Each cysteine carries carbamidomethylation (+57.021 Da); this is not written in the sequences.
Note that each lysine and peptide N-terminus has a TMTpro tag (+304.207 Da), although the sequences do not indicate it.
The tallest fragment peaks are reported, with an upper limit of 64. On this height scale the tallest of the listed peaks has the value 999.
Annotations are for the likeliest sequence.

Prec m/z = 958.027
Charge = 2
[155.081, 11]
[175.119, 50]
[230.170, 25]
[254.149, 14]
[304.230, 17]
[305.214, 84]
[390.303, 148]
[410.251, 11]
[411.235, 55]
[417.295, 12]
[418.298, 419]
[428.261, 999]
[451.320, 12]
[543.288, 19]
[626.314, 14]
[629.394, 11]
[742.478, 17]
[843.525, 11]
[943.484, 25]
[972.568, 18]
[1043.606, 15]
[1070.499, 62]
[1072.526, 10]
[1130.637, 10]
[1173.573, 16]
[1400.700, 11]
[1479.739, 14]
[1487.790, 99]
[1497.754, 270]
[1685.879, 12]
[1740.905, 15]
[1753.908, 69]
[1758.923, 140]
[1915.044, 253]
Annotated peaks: 175.12: y1 +R, 428.26: y4 +PGV, 543.29: y5 +D, 943.48: y9, 1072.53: y10 +E, 1173.57: y11 +T, 1400.70: y14 +GGL, 1497.75: y15 +P, 418.30: b1 +L, 629.39: b4 +PGG, 742.48: b5 +L, 843.53: b6 +T, 972.57: b7 +E, 1043.61: b8 +A, 1130.64: b9 +S, 1487.79: b12 +LED, 410.25: y4-H2O, 411.24: y4-NH3, 1479.74: y15-H2O, 390.30: a1, 1915.04: precursor, 155.08: internal PG, 254.15: internal PGV, 305.21: whole tag
Ranked matches:
  LPGGLTEASLEDPGVR - 99%
Theoretical neutral mass: 1914.0383 Da
Intensity explained: 87%
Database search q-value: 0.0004
From protein: Cystatin-2-like (LOC103054648, A0A9F2NIF4)

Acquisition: Derived from Python bivittatus. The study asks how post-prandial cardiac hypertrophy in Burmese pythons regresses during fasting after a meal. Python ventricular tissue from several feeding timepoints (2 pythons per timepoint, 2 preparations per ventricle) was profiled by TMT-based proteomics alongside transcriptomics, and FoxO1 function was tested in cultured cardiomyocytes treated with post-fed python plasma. Sample conditions: material: heart ventricle tissue; mixed: pooled feeding timepoints (TMT multiplex). Digestion: trypsin. Acquisition was done on Q Exactive HF-X. Fragments with a clear isotope pattern were recalculated as singly charged ions.